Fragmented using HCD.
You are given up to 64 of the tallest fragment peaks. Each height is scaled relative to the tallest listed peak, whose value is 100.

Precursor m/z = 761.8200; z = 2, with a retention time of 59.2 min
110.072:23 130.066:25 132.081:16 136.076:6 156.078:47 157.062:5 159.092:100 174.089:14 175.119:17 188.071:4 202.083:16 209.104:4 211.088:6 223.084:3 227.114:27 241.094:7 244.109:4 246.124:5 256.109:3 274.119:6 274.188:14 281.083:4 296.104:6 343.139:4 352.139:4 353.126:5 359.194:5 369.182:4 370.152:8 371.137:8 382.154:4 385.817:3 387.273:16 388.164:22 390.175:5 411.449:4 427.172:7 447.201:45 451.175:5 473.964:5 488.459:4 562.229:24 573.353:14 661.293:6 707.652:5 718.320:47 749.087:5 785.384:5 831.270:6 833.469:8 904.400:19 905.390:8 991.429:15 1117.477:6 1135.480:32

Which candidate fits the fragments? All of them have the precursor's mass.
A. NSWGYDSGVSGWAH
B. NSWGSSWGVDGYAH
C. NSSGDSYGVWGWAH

(B)
Matched b and y ion counts: 6 for A, 12 for B and 4 for C.

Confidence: probable
Peak assignments: 156.078 [y1], 227.114 [y2], 390.175 [y3], 447.201 [y4], 562.229 [y5], 661.293 [y6], 718.320 [y7], 904.400 [y8], 991.429 [y9], 1135.480 [y11], 202.083 [b2], 388.164 [b3], 209.104 [y2-H2O], 1117.477 [y11-H2O], 370.152 [b3-H2O], 371.137 [b3-NH3], 427.172 [b4-H2O], 174.089 [a2], 244.109 [internal-WG], 246.124 [internal-SW-CO], 256.109 [internal-SW-H2O], 274.119 [internal-SW], 110.072 [imm(H)], 136.076 [imm(Y)], 159.092 [imm(W)]